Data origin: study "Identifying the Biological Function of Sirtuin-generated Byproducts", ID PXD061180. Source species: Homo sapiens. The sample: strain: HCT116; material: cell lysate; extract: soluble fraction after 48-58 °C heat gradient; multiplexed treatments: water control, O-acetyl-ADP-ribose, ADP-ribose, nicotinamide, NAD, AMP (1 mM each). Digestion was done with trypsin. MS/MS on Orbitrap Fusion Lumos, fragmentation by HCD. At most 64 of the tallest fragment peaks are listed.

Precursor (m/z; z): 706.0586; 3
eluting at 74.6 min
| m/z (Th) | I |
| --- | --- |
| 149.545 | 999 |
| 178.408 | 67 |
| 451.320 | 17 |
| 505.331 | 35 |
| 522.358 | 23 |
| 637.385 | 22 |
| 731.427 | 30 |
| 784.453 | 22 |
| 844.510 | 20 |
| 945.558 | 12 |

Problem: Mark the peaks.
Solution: 451.320 y1, 522.358 y2, 637.385 y3, 784.453 y4, 505.331 b2, 731.427 b4, 844.510 b5, 945.558 b6

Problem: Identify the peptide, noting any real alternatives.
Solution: [+304.2071]-TVPELTQQMFDAK[+304.2071]
Estimated probability: 90%

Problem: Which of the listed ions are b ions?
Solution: b2, b4, b5 and b6.

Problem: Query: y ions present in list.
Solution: y1, y2, y3 and y4.